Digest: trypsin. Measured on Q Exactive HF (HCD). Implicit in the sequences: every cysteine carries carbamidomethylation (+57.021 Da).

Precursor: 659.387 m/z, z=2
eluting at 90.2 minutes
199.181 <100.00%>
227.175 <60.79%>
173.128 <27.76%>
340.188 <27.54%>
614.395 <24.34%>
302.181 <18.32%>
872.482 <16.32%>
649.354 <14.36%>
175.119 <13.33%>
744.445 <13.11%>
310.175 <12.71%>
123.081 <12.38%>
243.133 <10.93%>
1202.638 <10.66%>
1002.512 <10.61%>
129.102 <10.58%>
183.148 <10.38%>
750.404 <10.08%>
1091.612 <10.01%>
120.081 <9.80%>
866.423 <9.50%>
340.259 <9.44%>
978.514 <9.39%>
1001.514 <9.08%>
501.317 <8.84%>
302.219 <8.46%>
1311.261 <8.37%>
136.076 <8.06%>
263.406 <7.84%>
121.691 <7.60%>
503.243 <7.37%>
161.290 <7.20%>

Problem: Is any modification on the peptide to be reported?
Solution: None.

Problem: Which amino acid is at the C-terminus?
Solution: That is lysine (K).

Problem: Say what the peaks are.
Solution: 310.175 y2 +YK, 649.354 y5 +PLE, 750.404 y6 +T, 978.514 y8 +LD, 227.175 b2 +IL, 340.259 b3 +L, 129.102 y1-H2O, 199.181 a2, 243.133 internal LE, 340.188 internal PLE, 136.076 Imm-Y

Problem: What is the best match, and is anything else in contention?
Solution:
1. ILLLDTPLEYK, probability 99%

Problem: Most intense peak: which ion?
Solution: m/z 199.181, ion a2, the first 2 residues (IL), charge 1+, minus CO.

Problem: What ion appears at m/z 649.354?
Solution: Ion: y5. m/z: 649.354. Corresponds to the last 5 residues (PLEYK), charge 1+.